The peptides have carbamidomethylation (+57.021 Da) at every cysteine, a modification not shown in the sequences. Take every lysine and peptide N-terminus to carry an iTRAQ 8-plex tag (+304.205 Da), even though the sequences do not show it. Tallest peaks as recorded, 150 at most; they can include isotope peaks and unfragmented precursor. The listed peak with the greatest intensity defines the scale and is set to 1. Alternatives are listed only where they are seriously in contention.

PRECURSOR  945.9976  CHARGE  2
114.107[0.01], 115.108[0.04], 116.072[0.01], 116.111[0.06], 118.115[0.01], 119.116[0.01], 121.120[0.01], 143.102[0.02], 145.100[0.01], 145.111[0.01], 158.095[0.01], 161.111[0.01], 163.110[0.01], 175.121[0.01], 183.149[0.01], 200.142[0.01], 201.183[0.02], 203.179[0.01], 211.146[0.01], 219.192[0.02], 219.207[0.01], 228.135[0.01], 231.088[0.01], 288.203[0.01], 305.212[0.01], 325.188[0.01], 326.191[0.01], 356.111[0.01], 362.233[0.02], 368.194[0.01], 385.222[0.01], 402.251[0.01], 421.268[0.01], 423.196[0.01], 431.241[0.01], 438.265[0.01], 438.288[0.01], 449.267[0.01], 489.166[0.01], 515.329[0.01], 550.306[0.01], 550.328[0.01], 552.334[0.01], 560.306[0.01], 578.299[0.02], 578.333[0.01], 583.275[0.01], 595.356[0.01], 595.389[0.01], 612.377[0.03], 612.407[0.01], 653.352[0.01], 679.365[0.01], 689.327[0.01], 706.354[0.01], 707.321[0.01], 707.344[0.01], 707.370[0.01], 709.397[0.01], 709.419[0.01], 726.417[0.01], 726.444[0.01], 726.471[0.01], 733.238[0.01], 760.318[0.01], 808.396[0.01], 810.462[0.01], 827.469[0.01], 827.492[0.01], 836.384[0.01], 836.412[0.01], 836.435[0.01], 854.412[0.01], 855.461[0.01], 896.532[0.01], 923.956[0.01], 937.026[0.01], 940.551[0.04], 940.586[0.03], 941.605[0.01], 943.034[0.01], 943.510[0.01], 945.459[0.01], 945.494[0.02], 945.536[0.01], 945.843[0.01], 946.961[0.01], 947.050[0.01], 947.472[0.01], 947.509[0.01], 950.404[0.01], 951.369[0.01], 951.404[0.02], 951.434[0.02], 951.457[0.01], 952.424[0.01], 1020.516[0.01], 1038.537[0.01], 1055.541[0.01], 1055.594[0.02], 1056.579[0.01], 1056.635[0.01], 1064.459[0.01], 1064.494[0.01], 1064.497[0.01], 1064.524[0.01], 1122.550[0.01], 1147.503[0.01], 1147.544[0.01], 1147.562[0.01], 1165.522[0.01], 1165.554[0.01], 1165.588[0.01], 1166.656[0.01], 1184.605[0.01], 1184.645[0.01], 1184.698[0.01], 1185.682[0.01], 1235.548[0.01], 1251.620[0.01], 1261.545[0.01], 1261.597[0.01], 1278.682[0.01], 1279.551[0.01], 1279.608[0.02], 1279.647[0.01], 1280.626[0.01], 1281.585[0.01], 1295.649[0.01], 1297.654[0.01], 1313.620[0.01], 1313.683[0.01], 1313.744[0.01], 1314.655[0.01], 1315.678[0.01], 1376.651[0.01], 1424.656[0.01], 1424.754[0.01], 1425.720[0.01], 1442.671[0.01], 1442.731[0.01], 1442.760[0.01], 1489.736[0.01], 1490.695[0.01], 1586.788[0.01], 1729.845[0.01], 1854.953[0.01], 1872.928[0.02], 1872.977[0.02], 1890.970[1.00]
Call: GSEEEDITNPINLR
How sure: near certain, 99%
Modifications: only the fixed ones
Formula: C72[13C]7H131N22[15N]O30
Mass error: +8.9 ppm
Share of listed intensity explained: 75%
Cleavages seen: 13 of 13
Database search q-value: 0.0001
Labelled peaks:
* 114.107 = tag reporter
* 115.108 = tag reporter
* 116.111 = tag reporter
* 118.115 = tag reporter
* 119.116 = tag reporter
* 121.120 = tag reporter
* 175.121 = y1
* 288.203 = y2
* 305.212 = cleaved tag
* 362.233 = b1
* 385.222 = y3-NH3
* 402.251 = y3
* 421.268 = a2
* 449.267 = b2
* 515.329 = y4
* 550.306 = a3
* 560.306 = b3-H2O
* 578.299 = b3
* 595.356 = y5-NH3
* 612.377 = y5
* 689.327 = b4-H2O
* 707.344 = b4
* 709.397 = y6-NH3
* 726.417 = y6
* 808.396 = a5
* 827.469 = y7
* 836.384 = b5
* 940.551 = y8
* 951.434 = b6
* 1038.537 = y9-NH3
* 1055.594 = y9
* 1064.497 = b7
* 1147.544 = b8-H2O
* 1165.554 = b8
* 1184.605 = y10
* 1261.597 = b9-H2O
* 1279.608 = b9
* 1295.649 = y11-H2O
* 1313.683 = y11
* 1376.651 = b10
* 1442.731 = y12
* 1489.736 = b11
* 1890.970 = p

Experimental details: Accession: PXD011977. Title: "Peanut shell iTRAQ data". The sample was prepared from Arachis hypogaea. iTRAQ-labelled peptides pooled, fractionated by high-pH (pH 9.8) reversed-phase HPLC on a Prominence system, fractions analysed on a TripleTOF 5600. Recorded for this sample: run type: fraction series; material: shell; extract: high-pH reversed-phase peptide fraction; itraq channels: mixed treatment conditions. Protease for the digest: trypsin. Tandem mass spectra were obtained on TripleTOF 5600.